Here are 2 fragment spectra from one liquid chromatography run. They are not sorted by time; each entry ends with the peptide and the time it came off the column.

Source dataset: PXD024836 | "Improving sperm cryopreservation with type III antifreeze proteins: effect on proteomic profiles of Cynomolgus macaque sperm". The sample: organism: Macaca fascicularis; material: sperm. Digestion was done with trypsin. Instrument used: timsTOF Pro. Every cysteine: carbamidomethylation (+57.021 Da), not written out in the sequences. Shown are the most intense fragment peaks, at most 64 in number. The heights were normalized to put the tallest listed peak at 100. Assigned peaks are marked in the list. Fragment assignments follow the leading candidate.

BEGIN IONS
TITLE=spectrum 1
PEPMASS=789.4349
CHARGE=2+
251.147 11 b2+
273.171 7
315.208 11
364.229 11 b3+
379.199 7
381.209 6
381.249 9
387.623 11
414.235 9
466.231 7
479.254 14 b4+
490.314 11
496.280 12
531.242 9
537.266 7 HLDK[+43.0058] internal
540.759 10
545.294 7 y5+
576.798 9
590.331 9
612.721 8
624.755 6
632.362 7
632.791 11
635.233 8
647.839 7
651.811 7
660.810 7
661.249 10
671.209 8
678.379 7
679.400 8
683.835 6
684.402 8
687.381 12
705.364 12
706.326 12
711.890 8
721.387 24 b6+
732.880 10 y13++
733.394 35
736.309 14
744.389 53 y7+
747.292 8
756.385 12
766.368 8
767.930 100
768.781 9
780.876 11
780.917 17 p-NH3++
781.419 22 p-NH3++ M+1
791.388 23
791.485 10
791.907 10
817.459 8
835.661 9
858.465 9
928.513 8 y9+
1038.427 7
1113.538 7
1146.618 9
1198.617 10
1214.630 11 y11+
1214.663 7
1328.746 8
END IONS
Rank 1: LHLDK[+43.0058]AIAQLAADR (high)
Eluted at 46.9 min

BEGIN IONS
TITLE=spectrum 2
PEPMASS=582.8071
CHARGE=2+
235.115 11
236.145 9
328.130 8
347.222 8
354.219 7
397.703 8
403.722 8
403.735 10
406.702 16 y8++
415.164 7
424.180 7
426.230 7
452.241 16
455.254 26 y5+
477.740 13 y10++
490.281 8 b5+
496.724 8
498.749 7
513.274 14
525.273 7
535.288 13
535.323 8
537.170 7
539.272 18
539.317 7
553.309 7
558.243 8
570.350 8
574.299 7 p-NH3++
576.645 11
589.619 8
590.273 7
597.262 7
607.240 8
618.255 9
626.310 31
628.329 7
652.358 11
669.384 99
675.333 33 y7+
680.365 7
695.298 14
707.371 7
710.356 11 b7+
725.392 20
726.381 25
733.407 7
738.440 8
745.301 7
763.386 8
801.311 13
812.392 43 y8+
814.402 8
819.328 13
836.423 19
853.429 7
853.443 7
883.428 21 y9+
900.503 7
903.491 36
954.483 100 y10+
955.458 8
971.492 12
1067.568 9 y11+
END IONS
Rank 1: PIAAHYGGPGPK (very high)
Eluted at 7.8 min